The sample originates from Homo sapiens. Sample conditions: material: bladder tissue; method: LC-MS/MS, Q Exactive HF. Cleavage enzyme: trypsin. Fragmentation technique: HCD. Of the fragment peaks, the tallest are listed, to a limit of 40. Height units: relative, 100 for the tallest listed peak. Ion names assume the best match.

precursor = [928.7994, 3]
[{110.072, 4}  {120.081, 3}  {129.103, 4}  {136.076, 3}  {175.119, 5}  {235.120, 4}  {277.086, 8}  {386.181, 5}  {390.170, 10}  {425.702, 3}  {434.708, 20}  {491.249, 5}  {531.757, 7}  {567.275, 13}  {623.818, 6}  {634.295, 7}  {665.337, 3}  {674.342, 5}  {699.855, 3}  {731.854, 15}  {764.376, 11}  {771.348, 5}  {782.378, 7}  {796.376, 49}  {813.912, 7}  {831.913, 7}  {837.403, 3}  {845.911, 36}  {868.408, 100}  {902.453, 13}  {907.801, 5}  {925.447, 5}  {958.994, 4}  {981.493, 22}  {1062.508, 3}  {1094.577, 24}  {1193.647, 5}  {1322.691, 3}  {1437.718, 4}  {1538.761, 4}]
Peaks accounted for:
- y1, 175.119
- y5, 634.295
- y6, 771.348
- y6++, 386.181
- y7, 868.408
- y7++, 434.708
- y8, 981.493
- y8++, 491.249
- y9, 1094.577
- y10, 1193.647
- y11, 1322.691
- y12, 1437.718
- y13, 1538.761
- b2, 277.086
- b3, 390.170
- b8, 925.447
- b9, 1062.508
- b9++, 531.757
- b10++, 567.275
- b11++, 623.818
- b12++, 674.342
- b13++, 731.854
- b14++, 796.376
- b15++, 845.911
- b16++, 902.453
- b17++, 958.994
- y7-H2O++, 425.702
- b12-H2O++, 665.337
- int. PH, 235.120
- H immonium, 110.072
Candidate: M[Oxidation]EIVDHALHALTDEVIIPHSGWER
Confidence in the match: 99%
Formula: C123H190N34O38S
Monoisotopic mass: 2783.3701 Da
Backbone bonds with an ion: 15 of 23
Order not shown by the fragments: M1-E2, V4-L8, S20-E23